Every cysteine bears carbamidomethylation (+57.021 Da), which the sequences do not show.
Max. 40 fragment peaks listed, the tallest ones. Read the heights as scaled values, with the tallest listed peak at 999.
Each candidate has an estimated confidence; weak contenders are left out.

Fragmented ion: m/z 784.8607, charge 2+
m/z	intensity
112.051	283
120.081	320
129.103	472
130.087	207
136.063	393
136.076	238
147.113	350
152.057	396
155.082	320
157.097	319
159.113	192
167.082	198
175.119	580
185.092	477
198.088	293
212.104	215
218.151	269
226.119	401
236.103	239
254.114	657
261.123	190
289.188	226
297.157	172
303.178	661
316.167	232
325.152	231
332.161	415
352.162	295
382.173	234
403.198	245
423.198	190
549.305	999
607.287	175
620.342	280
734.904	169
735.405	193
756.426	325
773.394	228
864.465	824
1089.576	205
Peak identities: y1 +K = 147.113 | y2 +A = 218.151 | y3 +A = 289.188 | y5 +PY = 549.305 | y6 +A = 620.342 | y8 +PF = 864.465 | y11 +PGA = 1089.576 | b2 +SP = 185.092 | y1-H2O = 129.103 | y1-NH3 = 130.087 | b2-H2O = 167.082 | b3-H3PO4 = 254.114 | b4-H3PO4 = 325.152 | b5-H3PO4 = 382.173 | b8-H3PO4 = 607.287 | a2 = 157.097 | int. GP = 155.082 | int. GPG = 212.104 | int. AGP = 226.119 | int. PY = 261.123 | int. APF = 316.167 | int. APY = 332.161 | int. APYA = 403.198 | F immonium = 120.081 | Y immonium = 136.076
Candidates, best first:
* SPS[Phospho]AGPGAPFAPYAAK | 0.65
* S[Phospho]PSAGPGAPFAPYAAK | 0.35
Too few site-determining ions to place the modification firmly.
Measured neutral mass: 1567.707 Da

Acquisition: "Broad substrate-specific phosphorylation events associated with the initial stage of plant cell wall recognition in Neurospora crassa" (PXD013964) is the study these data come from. The sample material stems from Neurospora crassa. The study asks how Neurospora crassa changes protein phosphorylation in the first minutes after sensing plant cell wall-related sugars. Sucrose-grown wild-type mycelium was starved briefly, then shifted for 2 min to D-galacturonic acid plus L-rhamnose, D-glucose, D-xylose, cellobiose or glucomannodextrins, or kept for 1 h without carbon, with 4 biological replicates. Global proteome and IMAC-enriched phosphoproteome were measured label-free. Digestion: trypsin. For these measurements the instrument was Q Exactive.